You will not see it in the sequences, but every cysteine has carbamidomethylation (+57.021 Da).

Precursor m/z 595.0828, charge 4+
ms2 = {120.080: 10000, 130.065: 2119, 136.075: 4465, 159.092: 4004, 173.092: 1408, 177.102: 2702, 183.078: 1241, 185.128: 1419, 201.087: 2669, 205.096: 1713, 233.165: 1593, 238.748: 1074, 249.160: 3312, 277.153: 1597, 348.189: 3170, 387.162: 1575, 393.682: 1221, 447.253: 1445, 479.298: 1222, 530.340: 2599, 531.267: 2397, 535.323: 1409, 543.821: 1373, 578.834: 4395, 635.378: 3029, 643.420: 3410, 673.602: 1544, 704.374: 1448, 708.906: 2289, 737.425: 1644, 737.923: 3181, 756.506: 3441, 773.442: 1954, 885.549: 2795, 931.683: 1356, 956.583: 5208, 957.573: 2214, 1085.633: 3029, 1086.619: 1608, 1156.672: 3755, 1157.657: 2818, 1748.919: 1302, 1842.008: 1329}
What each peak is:
Imm-F: 120.080
Imm-Y: 136.075
Imm-W: 159.092
int(AE-CO): 173.092
int(GF-CO): 177.102
int(LA): 185.128
int(AE): 201.087
int(GF): 205.096
a2: 249.160
b2: 277.153
b3: 348.189
int(WAE): 387.162
b4: 447.253
y4: 530.340
y10^2: 578.834
y11^2: 635.378
y5: 643.420
b6: 704.374
y12^2: 708.906
y13^2: 737.425
y6: 756.506
y7: 885.549
y8: 956.583
y9: 1085.633
y10: 1156.672
Possible sequences:
#1 LYAVWAEAGFLAEAELLNLRK, highly likely, 90%
Elemental formula: C112H173N27O30
Monoisotopic mass: 2376.2842 Da
Error: +7.5 ppm
Cleavages seen: 14 of 20
From protein: Transketolase (TKT, P29401)
Location: 82-102
Precursor neutral mass: 2376.302 Da
Termini: one end was not made by the enzyme
Order not shown by the fragments: L1-Y2, W5-A6, E7-A8, N18-K21

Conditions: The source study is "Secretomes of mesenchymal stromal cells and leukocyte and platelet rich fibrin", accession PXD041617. Sample source (organism): Homo sapiens. Experimental condition: material: L-PRF conditioned medium; extract: conditioned medium, 3 kDa ultrafiltration. The protease here was trypsin. Instrument: LTQ Orbitrap Elite, HCD.